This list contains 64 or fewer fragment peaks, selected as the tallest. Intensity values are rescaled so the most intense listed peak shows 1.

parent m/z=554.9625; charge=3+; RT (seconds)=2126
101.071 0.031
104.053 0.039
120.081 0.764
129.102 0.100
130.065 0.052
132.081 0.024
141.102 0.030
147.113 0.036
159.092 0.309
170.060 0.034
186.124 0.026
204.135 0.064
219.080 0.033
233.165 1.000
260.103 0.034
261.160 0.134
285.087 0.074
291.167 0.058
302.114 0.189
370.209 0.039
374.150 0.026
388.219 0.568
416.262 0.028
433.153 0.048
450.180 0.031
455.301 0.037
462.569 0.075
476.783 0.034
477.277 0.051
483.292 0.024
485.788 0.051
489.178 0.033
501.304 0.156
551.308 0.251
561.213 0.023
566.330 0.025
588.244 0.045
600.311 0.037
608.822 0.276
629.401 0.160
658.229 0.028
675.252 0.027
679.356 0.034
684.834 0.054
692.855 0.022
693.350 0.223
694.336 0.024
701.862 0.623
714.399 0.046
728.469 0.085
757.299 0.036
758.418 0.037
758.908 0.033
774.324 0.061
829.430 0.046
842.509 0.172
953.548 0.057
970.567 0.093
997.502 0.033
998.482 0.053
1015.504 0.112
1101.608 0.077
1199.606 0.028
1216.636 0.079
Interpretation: FIWDMQNVKLPSGK (very strong)
Chemical formula: C77H119N19O20S; Calculated monoisotopic mass: 1661.8599 Da; Precursor mass error: +3.4 ppm; Explained intensity: 84%; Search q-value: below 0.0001; Protein match: Putative aminopeptidase (Celly_0601, F0RAP3); Organism: Cellulophaga lytica; Residues whose order the peaks leave open: F1-I2
Fragment matches: [(233.17, "a2"), (120.08, "imm F"), (701.86, "y12++"), (388.22, "y4"), (159.09, "imm W"), (608.82, "y11++"), (551.31, "y10++"), (693.35, "y12-NH3++"), (302.11, "internal WD"), (842.51, "y8"), (629.40, "y6"), (501.30, "y5"), (261.16, "b2"), (129.10, "y1-H2O"), (970.57, "y9"), (728.47, "y7"), (1216.64, "y11"), (1101.61, "y10"), (204.14, "y2"), (291.17, "y3"), (953.55, "y9-NH3"), (477.28, "y9-NH3++"), (485.79, "y9++"), (433.15, "internal WDM"), (370.21, "y4-H2O"), (104.05, "imm M"), (600.31, "y11-NH3++"), (455.30, "internal NVKL"), (147.11, "y1"), (476.78, "y9-H2O++"), (489.18, "internal DMQN"), (101.07, "imm Q"), (1199.61, "y11-NH3"), (374.15, "internal MQN"), (186.12, "y2-H2O"), (483.29, "y5-H2O"), (561.21, "internal WDMQ"), (692.86, "y12-H2O++")]

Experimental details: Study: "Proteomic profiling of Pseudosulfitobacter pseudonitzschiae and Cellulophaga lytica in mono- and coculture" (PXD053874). Species in the dataset: Cellulophaga lytica and Pseudosulfitobacter pseudonitzschiae. Sample details: material: cells from agar colonies; medium: RMAR agar (1.2% agar). For digestion, trypsin was used. Data were collected with HCD fragmentation on Orbitrap Exploris 480.